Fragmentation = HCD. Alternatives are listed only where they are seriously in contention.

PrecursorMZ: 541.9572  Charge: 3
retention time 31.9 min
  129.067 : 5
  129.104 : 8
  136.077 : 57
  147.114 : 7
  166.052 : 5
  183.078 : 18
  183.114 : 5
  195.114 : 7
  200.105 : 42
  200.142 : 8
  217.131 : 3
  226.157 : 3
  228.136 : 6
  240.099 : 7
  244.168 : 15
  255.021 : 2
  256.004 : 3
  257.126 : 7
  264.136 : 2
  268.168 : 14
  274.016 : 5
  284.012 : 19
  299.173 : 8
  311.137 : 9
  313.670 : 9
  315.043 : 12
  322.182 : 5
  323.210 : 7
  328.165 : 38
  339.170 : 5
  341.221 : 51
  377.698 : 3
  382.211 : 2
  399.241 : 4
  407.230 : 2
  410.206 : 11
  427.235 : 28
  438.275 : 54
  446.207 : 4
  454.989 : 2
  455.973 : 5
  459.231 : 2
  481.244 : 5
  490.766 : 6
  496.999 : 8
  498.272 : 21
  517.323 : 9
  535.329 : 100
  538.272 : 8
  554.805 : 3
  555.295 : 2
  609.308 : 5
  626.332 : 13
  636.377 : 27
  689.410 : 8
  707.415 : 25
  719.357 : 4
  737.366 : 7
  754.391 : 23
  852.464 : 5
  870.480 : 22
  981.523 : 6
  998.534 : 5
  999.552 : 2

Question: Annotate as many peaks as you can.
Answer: 147.114 y1; 244.168 y2; 341.221 y3; 438.275 y4; 535.329 y5; 268.168 y5(2+); 636.377 y6; 707.415 y7; 870.480 y8; 998.534 y9; 200.105 b2; 328.165 b3; 427.235 b4; 498.272 b5; 626.332 b6; 754.391 b7; 129.104 y1-H2O; 226.157 y2-H2O; 323.210 y3-H2O; 689.410 y7-H2O; 852.464 y8-H2O; 490.766 y9-H2O(2+); 555.295 y10-NH3(2+); 183.078 b2-NH3; 311.137 b3-NH3; 410.206 b4-NH3; 481.244 b5-NH3; 609.308 b6-NH3; 737.366 b7-NH3; 399.241 a4; 195.114 int PP; 200.142 int QV-CO; 228.136 int QV; 257.126 int QQ; 299.173 int QVA; 136.077 imm(Y)

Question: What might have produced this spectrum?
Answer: AQQVAQQYATPPPPK
Confidence: 0.99

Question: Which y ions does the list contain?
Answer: y1, y2, y3, y4, y5, y6, y7, y8 and y9.

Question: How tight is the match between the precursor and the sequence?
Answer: The expected m/z is 541.9545, making the error +5.0 ppm.

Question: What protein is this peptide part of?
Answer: RING1 and YY1-binding protein (RYBP, Q8N488), residues 63 to 77.

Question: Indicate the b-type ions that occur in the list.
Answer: b2, b3, b4, b5, b6 and b7.